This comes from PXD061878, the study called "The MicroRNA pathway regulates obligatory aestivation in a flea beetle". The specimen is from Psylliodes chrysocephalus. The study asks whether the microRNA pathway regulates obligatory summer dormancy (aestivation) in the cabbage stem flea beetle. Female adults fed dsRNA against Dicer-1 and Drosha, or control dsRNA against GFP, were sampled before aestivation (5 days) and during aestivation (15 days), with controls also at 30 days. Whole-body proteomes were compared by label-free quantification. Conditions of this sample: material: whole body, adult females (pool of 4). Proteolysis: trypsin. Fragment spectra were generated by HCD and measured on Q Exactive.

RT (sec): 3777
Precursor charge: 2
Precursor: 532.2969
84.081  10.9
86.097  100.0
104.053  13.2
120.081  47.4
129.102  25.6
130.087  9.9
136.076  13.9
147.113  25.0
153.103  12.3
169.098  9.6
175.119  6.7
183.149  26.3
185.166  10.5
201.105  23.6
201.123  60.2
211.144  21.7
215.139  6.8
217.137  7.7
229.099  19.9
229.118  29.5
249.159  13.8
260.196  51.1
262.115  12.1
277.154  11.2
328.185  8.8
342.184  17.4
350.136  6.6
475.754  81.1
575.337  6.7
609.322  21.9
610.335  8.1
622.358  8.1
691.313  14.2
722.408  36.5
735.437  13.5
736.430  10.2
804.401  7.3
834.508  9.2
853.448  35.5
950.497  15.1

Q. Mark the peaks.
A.
84.081	imm K-NH3
86.097	imm L/I
104.053	imm M
120.081	imm F
129.102	y(1)-H2O
130.087	y(1)-NH3
147.113	y(1)
183.149	a(2)
201.105	internal-PM-CO
201.123	internal-IS
211.144	b(2)
229.099	internal-PM
229.118	internal-DL
260.196	y(2)
342.184	b(3)
350.136	internal-SFD
475.754	y(8)^2
609.322	y(5)
691.313	internal-PMISFD
722.408	y(6)
804.401	b(7)
853.448	y(7)
950.497	y(8)

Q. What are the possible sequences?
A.
#1 LPMISFDLK - 99%